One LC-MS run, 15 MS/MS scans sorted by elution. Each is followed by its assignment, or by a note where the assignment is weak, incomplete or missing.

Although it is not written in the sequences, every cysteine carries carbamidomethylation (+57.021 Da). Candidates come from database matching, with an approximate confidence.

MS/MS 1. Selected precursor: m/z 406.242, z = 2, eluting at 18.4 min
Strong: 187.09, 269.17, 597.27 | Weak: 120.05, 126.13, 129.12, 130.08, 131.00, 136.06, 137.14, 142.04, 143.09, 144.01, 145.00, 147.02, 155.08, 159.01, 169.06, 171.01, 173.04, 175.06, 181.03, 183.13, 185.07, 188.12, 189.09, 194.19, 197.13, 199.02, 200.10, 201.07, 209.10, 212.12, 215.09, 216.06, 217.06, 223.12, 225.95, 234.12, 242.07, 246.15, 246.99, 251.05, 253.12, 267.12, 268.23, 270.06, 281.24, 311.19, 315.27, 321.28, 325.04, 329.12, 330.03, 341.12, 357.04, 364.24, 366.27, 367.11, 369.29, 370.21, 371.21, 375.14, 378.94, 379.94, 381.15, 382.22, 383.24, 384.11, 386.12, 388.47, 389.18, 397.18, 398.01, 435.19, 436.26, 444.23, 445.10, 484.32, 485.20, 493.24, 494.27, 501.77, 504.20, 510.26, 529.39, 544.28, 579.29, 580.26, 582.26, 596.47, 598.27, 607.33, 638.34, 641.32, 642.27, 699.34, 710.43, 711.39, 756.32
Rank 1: TLSQIGGK(+8.01)
Reliability: confident, 99%
Bond coverage: 7 of 7 | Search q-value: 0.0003 | Species: Saccharomyces cerevisiae | Measured neutral mass: 810.469 Da
Peaks accounted for: 155.08 (y1 +K(+8.01)), 212.12 (y2 +G), 269.17 (y3 +G), 382.22 (y4 +I), 510.26 (y5 +Q), 597.27 (y6 +S), 710.43 (y7 +L), 215.09 (b2 +TL), 137.14 (y1-H2O), 493.24 (y5-NH3), 579.29 (y6-H2O), 187.09 (a2), 383.24 (y4 isotope), 494.27 (y5-NH3 isotope), 598.27 (y6 isotope), 711.39 (y7 isotope)

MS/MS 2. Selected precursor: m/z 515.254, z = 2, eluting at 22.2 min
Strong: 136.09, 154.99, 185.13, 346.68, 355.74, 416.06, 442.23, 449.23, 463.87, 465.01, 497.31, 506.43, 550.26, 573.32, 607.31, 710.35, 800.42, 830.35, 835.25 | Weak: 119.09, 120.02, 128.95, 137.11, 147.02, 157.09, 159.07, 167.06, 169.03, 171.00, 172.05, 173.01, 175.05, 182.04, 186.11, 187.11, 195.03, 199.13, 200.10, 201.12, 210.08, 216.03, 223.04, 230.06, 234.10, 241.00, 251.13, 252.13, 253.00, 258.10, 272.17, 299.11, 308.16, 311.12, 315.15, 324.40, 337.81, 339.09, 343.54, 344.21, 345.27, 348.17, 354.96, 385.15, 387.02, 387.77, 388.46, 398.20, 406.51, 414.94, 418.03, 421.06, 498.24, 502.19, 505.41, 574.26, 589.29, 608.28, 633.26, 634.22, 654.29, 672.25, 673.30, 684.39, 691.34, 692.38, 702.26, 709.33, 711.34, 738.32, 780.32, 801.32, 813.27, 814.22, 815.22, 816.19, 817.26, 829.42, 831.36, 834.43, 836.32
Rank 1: QAQEMGLSR(+10.01)
Reliability: confident, 99%
Bond coverage: 7 of 8 | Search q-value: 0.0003 | Species: Saccharomyces cerevisiae | Measured neutral mass: 1028.493 Da
Peaks accounted for: 185.13 (y1 +R(+10.01)), 272.17 (y2 +S), 385.15 (y3 +L), 442.23 (y4 +G), 573.32 (y5 +M), 702.26 (y6 +E), 830.35 (y7 +Q), 200.10 (b2 +QA), 167.06 (y1-H2O), 684.39 (y6-H2O), 182.04 (b2-H2O), 311.12 (b3-NH3), 506.43 (parent-H2O++), 574.26 (y5 isotope), 831.36 (y7 isotope)

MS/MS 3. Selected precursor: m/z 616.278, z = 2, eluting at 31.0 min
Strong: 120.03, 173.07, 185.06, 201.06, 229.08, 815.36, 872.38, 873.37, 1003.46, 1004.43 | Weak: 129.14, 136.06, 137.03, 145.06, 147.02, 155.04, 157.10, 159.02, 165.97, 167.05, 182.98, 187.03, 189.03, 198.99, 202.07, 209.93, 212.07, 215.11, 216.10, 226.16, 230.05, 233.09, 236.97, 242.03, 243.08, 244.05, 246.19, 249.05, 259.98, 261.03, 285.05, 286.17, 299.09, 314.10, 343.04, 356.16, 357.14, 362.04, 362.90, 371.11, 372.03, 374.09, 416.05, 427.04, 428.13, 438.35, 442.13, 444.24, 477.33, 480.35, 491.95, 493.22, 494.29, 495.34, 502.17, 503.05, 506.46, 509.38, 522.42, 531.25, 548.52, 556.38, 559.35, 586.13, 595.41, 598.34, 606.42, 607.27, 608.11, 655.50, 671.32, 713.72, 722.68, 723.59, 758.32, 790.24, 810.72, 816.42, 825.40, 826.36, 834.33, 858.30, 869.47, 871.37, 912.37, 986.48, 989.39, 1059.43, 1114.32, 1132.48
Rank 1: VEMGGSDELER(+10.01)
Reliability: confident, 99%
Bond coverage: 9 of 10 | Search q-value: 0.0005 | Species: Saccharomyces cerevisiae | Measured neutral mass: 1230.541 Da
Peaks accounted for: 185.06 (y1 +R(+10.01)), 314.10 (y2 +E), 556.38 (y4 +EL), 671.32 (y5 +D), 758.32 (y6 +S), 815.36 (y7 +G), 872.38 (y8 +G), 1003.46 (y9 +M), 502.17 (y9++), 1132.48 (y10 +E), 229.08 (b2 +VE), 986.48 (y9-NH3), 201.06 (a2), 607.27 (parent-H2O++), 816.42 (y7 isotope), 873.37 (y8 isotope), 1004.43 (y9 isotope)

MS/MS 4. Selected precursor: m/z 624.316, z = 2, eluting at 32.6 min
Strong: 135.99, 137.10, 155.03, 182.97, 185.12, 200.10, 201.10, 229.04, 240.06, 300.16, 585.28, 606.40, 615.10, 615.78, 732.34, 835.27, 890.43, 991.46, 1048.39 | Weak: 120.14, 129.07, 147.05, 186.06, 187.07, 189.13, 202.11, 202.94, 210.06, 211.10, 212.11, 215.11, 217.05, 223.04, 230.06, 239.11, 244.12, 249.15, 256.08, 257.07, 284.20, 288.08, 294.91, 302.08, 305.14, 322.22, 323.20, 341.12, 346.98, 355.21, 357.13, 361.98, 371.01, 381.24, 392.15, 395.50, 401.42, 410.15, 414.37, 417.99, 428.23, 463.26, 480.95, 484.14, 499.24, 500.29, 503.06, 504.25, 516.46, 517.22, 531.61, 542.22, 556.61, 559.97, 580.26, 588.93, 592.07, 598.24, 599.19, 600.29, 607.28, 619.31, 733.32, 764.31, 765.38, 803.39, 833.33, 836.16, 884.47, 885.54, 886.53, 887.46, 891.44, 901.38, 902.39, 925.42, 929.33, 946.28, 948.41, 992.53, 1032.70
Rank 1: QQTSAFTEGIR(+10.01)
Reliability: confident, 99%
Bond coverage: 8 of 10 | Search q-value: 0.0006 | Species: Saccharomyces cerevisiae | Measured neutral mass: 1246.617 Da
Peaks accounted for: 185.12 (y1 +R(+10.01)), 355.21 (y3 +GI), 585.28 (y5 +TE), 732.34 (y6 +F), 803.39 (y7 +A), 890.43 (y8 +S), 991.46 (y9 +T), 257.07 (b2 +QQ), 764.31 (b7), 239.11 (b2-H2O), 240.06 (b2-NH3), 341.12 (b3-NH3), 428.23 (b4-NH3), 229.04 (a2), 615.10 (parent-H2O++), 120.14 (immonium F), 733.32 (y6 isotope), 891.44 (y8 isotope), 992.53 (y9 isotope)

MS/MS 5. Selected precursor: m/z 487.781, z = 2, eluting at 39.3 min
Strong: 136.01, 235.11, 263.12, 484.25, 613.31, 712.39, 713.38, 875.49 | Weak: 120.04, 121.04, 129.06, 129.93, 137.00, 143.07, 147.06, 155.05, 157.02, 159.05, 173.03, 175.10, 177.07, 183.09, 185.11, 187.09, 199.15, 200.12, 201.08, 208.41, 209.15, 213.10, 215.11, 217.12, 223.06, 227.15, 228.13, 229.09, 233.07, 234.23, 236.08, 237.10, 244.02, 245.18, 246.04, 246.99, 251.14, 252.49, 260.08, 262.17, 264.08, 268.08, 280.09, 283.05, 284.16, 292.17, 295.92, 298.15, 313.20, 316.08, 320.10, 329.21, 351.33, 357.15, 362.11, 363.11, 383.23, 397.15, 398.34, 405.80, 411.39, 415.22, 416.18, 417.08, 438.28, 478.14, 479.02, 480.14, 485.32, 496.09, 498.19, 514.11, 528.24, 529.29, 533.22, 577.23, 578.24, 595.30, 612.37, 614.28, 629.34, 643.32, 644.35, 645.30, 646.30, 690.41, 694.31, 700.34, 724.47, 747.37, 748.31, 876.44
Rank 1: VYVESVLR(+10.01)
Reliability: confident, 99%
Bond coverage: 6 of 7 | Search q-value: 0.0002 | Species: Saccharomyces cerevisiae | Measured neutral mass: 973.547 Da
Peaks accounted for: 185.11 (y1 +R(+10.01)), 298.15 (y2 +L), 484.25 (y4 +SV), 613.31 (y5 +E), 712.39 (y6 +V), 875.49 (y7 +Y), 263.12 (b2 +VY), 362.11 (b3 +V), 595.30 (y5-H2O), 235.11 (a2), 136.01 (immonium Y), 485.32 (y4 isotope), 614.28 (y5 isotope), 713.38 (y6 isotope)

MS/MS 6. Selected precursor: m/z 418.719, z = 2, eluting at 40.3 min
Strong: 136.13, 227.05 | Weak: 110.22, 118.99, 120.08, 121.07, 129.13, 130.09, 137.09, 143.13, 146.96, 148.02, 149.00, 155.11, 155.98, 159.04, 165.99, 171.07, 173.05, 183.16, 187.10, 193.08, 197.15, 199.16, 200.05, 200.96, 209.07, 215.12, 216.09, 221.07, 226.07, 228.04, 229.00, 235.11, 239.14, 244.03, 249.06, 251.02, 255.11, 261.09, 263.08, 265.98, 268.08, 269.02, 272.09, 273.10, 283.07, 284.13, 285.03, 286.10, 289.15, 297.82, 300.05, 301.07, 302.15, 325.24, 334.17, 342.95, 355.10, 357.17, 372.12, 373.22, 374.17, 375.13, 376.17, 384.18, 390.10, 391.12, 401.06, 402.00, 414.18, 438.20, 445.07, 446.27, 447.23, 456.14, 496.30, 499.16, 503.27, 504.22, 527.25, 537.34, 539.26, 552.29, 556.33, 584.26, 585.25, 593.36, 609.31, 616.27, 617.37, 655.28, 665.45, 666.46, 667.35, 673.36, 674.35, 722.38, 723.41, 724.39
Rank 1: YGLLYHA
Reliability: confident, 99%
Bond coverage: 5 of 6 | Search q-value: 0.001 | Species: Saccharomyces cerevisiae | Measured neutral mass: 835.423 Da
Peaks accounted for: 227.05 (y2 +HA), 390.10 (y3 +Y), 503.27 (y4 +L), 616.27 (y5 +L), 673.36 (y6 +G), 221.07 (b2 +YG), 334.17 (b3 +L), 209.07 (y2-H2O), 372.12 (y3-H2O), 193.08 (a2), 391.12 (y3 isotope), 504.22 (y4 isotope), 617.37 (y5 isotope), 674.35 (y6 isotope)

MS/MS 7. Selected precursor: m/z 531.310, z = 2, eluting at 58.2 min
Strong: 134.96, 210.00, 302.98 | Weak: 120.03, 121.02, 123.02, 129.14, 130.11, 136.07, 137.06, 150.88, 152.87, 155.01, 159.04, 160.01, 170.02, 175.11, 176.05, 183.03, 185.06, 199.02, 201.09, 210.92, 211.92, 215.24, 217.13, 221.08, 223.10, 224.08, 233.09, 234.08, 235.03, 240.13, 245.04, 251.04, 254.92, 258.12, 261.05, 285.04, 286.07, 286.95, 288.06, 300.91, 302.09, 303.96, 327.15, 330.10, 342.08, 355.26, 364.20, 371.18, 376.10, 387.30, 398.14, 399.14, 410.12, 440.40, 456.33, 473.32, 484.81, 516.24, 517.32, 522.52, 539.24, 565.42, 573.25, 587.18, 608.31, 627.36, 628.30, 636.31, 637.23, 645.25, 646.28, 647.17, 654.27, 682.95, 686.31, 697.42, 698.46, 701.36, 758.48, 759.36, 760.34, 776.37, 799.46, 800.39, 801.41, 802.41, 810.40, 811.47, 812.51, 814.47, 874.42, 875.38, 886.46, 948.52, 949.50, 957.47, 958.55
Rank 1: IFFDIVTAK(+8.01)
Reliability: probable, 85%
Alternative assignments: something unlisted, unlikely, 15%
Bond coverage: 6 of 8 | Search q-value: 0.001 | Species: Saccharomyces cerevisiae | Measured neutral mass: 1060.605 Da
Peaks accounted for: 155.01 (y1 +K(+8.01)), 327.15 (y3 +TA), 539.24 (y5 +IV), 654.27 (y6 +D), 801.41 (y7 +F), 948.52 (y8 +F), 233.09 (a2), 120.03 (immonium F), 949.50 (y8 isotope)

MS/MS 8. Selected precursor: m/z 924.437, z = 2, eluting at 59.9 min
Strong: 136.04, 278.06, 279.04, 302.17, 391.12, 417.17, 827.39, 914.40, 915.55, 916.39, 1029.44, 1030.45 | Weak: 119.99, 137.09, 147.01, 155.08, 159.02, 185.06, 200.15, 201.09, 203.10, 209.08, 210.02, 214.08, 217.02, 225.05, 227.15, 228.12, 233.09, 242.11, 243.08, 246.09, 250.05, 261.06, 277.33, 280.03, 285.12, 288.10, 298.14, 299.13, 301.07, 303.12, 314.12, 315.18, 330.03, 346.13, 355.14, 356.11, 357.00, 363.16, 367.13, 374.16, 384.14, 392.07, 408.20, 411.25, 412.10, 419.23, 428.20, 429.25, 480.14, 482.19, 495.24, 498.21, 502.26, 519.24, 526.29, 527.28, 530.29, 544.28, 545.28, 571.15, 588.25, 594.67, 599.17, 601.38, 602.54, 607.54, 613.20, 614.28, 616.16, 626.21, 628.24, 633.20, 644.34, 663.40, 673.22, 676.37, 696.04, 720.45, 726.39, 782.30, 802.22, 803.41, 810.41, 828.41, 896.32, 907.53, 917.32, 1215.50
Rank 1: YNIQNWDSPEALDFK(+8.01)
Reliability: confident, 99%
Bond coverage: 12 of 14 | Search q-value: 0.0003 | Species: Saccharomyces cerevisiae | Measured neutral mass: 1846.859 Da
Peaks accounted for: 155.08 (y1 +K(+8.01)), 302.17 (y2 +F), 417.17 (y3 +D), 530.29 (y4 +L), 601.38 (y5 +A), 827.39 (y7 +PE), 914.40 (y8 +S), 1029.44 (y9 +D), 1215.50 (y10 +W), 278.06 (b2 +YN), 391.12 (b3 +I), 519.24 (b4 +Q), 633.20 (b5 +N), 285.12 (y2-NH3), 810.41 (y7-NH3), 896.32 (y8-H2O), 261.06 (b2-NH3), 374.16 (b3-NH3), 502.26 (b4-NH3), 616.16 (b5-NH3), 802.22 (b6-NH3), 250.05 (a2), 363.16 (a3), 119.99 (immonium F), 159.02 (immonium W), 392.07 (b3 isotope), 828.41 (y7 isotope)

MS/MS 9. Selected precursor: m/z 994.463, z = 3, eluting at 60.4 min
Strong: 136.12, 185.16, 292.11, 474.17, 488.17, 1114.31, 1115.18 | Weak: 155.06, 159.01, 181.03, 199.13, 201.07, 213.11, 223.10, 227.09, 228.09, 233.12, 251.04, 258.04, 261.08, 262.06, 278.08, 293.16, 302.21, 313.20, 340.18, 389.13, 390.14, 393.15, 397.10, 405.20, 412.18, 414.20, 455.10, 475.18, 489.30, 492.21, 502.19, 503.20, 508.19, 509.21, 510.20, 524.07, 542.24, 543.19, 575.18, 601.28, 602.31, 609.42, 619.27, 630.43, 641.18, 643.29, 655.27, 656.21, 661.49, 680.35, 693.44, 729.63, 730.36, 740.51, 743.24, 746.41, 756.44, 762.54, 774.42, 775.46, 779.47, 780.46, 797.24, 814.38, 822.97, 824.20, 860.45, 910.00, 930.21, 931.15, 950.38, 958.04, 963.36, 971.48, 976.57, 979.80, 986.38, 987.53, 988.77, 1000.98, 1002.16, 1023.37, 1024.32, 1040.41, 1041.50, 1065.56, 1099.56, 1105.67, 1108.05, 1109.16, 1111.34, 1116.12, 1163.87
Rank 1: SYYQLVPEIDADTYKEDGSISNVMDK picked at isotope +1
Reliability: confident, 98%
Bond coverage: 10 of 25 | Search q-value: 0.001 | Species: Saccharomyces cerevisiae | Measured neutral mass: 2980.367 Da (M+1 peak)
Peaks accounted for: 393.15 (y3 +MDK), 492.21 (y4 +V), 693.44 (y6 +SN), 950.38 (y9 +GSI), 1000.98 (y18++), 1114.31 (y20++ +PE), 1163.87 (y21++ +V), 251.04 (b2 +SY), 414.20 (b3 +Y), 542.24 (b4 +Q), 655.27 (b5 +L), 474.17 (y4-H2O), 233.12 (b2-H2O), 223.10 (a2), 1065.56 (y10 or y19++), 136.12 (immonium Y), 656.21 (b5 isotope)

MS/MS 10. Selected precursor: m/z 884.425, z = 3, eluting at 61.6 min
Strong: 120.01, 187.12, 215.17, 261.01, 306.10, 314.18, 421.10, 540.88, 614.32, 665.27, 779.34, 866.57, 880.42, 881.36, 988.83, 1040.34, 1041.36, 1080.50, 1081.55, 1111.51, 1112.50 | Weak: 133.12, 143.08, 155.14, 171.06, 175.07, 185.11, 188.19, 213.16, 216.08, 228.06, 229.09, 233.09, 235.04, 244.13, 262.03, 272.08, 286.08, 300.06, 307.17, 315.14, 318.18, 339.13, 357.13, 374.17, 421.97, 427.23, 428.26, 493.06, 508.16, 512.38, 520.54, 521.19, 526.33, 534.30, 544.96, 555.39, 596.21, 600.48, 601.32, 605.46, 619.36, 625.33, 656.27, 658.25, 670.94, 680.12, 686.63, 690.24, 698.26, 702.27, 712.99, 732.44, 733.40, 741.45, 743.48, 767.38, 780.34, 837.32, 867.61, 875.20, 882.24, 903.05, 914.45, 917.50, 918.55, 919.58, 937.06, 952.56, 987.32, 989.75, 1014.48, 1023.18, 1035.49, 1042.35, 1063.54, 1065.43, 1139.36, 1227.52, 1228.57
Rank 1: TLVLVSHSQDFLN(+0.98)GVCTNMIDMR
Reliability: probable, 90%
Bond coverage: 16 of 22 | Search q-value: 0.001 | Species: Saccharomyces cerevisiae | Measured neutral mass: 2650.253 Da
Peaks accounted for: 175.07 (y1 +R), 306.10 (y2 +M), 421.10 (y3 +D), 534.30 (y4 +I), 665.27 (y5 +M), 779.34 (y6 +N), 880.42 (y7 +T), 1040.34 (y8 +C), 1139.36 (y9 +V), 656.27 (y11++ +N(+0.98)G), 712.99 (y12++ +L), 215.17 (b2 +TL), 314.18 (b3 +V), 427.23 (b4 +L), 526.33 (b5 +V), 1080.50 (b10), 540.88 (b10++), 1227.52 (b11 +F), 614.32 (b11++), 670.94 (b12++ +L), 937.06 (b17++), 732.44 (b7-H2O), 187.12 (a2), 1063.54 (y18++ or b10-NH3), 120.01 (immonium F), 421.97 (y3 isotope), 780.34 (y6 isotope), 881.36 (y7 isotope), 1041.36 (y8 isotope), 1081.55 (b10 isotope), 1228.57 (b11 isotope)

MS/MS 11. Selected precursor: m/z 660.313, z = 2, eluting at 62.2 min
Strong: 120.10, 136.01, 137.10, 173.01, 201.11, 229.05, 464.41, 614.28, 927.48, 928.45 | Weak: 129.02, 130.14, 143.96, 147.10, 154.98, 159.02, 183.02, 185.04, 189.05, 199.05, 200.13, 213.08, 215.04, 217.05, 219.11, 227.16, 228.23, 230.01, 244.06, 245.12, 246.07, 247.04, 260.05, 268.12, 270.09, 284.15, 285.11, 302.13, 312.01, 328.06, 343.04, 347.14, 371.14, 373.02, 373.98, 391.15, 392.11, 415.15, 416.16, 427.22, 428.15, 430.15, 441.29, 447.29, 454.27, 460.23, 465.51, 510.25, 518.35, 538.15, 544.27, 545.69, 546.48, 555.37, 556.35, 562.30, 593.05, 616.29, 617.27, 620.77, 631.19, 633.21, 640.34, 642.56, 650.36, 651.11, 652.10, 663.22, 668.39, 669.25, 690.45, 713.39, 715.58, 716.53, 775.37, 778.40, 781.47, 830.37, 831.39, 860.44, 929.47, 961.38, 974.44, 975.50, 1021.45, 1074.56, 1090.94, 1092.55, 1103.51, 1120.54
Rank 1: DTENFVCWLK(+8.01)
Reliability: probable, 90%
Bond coverage: 8 of 9 | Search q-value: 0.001 | Species: Saccharomyces cerevisiae | Measured neutral mass: 1318.611 Da
Peaks accounted for: 154.98 (y1 +K(+8.01)), 268.12 (y2 +L), 454.27 (y3 +W), 614.28 (y4 +C), 713.39 (y5 +V), 860.44 (y6 +F), 974.44 (y7 +N), 1103.51 (y8 +E), 217.05 (b2 +DT), 460.23 (b4 +EN), 199.05 (b2-H2O), 328.06 (b3-H2O), 189.05 (a2), 651.11 (parent-H2O++), 120.10 (immonium F), 159.02 (immonium W), 975.50 (y7 isotope)

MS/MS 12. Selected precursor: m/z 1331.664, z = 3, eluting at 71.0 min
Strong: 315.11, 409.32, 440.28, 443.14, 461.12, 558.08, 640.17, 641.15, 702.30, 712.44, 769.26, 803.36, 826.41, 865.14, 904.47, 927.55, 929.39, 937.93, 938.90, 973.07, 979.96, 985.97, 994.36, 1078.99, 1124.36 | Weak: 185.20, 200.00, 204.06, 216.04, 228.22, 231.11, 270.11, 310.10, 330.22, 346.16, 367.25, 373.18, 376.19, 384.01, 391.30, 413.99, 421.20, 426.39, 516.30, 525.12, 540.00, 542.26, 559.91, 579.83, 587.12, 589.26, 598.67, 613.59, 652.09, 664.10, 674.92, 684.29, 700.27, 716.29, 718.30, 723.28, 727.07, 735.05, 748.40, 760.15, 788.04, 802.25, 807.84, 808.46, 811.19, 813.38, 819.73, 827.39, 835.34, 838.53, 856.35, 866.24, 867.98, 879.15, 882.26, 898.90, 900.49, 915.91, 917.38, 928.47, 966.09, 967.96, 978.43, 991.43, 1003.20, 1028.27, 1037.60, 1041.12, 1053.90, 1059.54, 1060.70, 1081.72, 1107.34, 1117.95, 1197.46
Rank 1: NILQSRPDISAEECNFLMVEQIDSANLTTLQNTVK picked at isotope +1
Reliability: probable, 85%
Alternative assignments: something unlisted, unlikely, 15%
Bond coverage: 9 of 34 | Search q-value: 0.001 | Species: Saccharomyces cerevisiae | Measured neutral mass: 3991.970 Da (M+1 peak)
Peaks accounted for: 461.12 (y4), 589.26 (y5 +Q), 702.30 (y6 +L), 803.36 (y7 +T), 904.47 (y8 +T), 1003.20 (y18++), 1059.54 (y19++ +L), 712.44 (b6), 1037.60 (b9 +PDI), 200.00 (a2), 684.29 (y6-H2O or a6), 937.93 (y17++ or b16++), 985.97 (b17-NH3++ or b17-H2O++)

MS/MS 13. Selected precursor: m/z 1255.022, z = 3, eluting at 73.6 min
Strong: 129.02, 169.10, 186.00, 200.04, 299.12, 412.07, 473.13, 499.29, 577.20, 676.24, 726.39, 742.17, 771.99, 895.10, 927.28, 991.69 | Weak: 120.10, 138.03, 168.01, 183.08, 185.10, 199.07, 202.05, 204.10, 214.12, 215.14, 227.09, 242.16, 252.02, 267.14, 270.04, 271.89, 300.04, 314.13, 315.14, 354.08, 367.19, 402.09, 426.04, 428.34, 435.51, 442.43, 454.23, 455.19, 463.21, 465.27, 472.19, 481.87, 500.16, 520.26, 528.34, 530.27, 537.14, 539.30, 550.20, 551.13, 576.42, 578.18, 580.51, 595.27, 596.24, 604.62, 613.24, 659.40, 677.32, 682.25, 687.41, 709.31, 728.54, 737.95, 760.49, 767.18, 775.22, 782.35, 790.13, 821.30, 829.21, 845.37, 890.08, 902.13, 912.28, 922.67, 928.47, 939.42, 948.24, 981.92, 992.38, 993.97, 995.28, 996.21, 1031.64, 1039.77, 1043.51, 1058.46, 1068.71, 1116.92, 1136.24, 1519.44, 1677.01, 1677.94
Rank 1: GQIISNINACVAVQEALKPTLGPLGSDILIVTSNQK picked at isotope +1
Reliability: possible, 60%
Alternative assignments: GQIISNINACVAVQEALKPTLGPLGSDILIVTSN(+0.98)QK, unlikely, 15%; GQIISNINACVAVQEALKPTLGPLGSDILIVTSNQ(+0.98)K, unlikely, 5%; something unlisted, unlikely, 20%
Species: Saccharomyces cerevisiae | Measured neutral mass: 3762.044 Da (M+1 peak)
Peaks accounted for under the best match: 138.03 (y2++ +QK), 577.20 (y5 +TSN), 676.24 (y6 +V), 927.28 (y18++), 186.00 (b2 +GQ), 299.12 (b3 +I), 412.07 (b4 +I), 499.29 (b5 +S), 613.24 (b6 +N), 726.39 (b7 +I), 129.02 (y1-H2O), 168.01 (b2-H2O), 595.27 (b6-H2O), 596.24 (b6-NH3), 709.31 (b7-NH3), 677.32 (y6 isotope)

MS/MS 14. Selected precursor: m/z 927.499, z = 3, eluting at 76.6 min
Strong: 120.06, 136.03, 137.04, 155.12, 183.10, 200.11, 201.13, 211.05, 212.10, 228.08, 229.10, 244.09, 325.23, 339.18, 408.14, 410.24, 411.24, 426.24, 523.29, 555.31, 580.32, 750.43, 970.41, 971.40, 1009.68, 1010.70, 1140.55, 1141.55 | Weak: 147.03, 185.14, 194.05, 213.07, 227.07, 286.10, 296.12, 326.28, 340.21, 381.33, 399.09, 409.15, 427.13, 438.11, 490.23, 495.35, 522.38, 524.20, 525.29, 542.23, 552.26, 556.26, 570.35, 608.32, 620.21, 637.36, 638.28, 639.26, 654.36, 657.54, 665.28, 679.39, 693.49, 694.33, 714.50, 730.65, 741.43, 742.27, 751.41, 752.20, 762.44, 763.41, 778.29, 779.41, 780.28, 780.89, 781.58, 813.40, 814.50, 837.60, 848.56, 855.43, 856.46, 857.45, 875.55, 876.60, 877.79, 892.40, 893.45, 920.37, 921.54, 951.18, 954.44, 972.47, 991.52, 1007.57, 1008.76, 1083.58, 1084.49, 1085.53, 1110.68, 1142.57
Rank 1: NIPIQAIGLSLYEDLGLDNSVETIGK(+8.01)
Reliability: confident, 99%
Bond coverage: 15 of 25 | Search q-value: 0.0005 | Species: Saccharomyces cerevisiae | Measured neutral mass: 2779.475 Da
Peaks accounted for: 155.12 (y1 +K(+8.01)), 212.10 (y2 +G), 325.23 (y3 +I), 426.24 (y4 +T), 555.31 (y5 +E), 654.36 (y6 +V), 741.43 (y7 +S), 855.43 (y8 +N), 970.41 (y9 +D), 1083.58 (y10 +L), 1140.55 (y11 +G), 228.08 (b2 +NI), 637.36 (b6), 750.43 (b7 +I), 1007.57 (b10 +GLS), 211.05 (b2-NH3), 200.11 (a2), 410.24 (a4), 136.03 (immonium Y), 556.26 (y5 isotope), 971.40 (y9 isotope), 1008.76 (b10 isotope)

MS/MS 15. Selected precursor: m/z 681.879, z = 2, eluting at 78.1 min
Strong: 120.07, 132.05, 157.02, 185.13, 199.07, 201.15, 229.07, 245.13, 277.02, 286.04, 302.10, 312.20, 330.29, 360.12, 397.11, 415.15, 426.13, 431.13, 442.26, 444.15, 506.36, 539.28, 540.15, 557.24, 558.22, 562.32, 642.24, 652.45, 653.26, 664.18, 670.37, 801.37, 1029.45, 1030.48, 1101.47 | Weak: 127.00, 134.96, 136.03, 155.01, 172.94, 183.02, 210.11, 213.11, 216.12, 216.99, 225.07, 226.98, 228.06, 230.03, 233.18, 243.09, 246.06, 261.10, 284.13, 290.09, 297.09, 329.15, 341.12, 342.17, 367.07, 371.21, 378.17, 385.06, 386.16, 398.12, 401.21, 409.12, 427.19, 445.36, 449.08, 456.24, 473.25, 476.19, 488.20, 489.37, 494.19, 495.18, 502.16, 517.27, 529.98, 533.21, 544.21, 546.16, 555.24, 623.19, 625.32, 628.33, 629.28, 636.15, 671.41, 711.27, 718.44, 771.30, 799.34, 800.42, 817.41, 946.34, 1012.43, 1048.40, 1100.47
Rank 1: DLTNLLFETALL
Reliability: confident, 99%
Bond coverage: 7 of 11 | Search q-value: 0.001 | Species: Saccharomyces cerevisiae | Measured neutral mass: 1361.743 Da
Peaks accounted for: 132.05 (y1 +L), 245.13 (y2 +L), 546.16 (y5 +ETA), 229.07 (b2 +DL), 444.15 (b4 +TN), 557.24 (b5 +L), 670.37 (b6 +L), 817.41 (b7 +F), 312.20 (b3-H2O), 426.13 (b4-H2O), 539.28 (b5-H2O), 540.15 (b5-NH3), 800.42 (b7-NH3), 1029.45 (b9-H2O), 1101.47 (b10-NH3), 201.15 (a2), 302.10 (a3), 120.07 (immonium F), 558.22 (b5 isotope), 671.41 (b6 isotope)

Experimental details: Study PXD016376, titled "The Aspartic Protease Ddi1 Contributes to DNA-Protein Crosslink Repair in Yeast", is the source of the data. Sample species: Saccharomyces cerevisiae. The study asks whether the conserved aspartic protease Ddi1 helps repair DNA-protein crosslinks in budding yeast. Chromatin from yeast lacking WSS1 and DDI1, complemented with either wild-type DDI1 or the protease-dead ddi1-D220A and treated with hydroxyurea, was compared by SILAC proteomics. Sample details: material: chromatin fraction. Digestion enzyme: trypsin. Setup: Orbitrap Fusion, HCD. The fragment scans are low resolution (about ±0.5 m/z).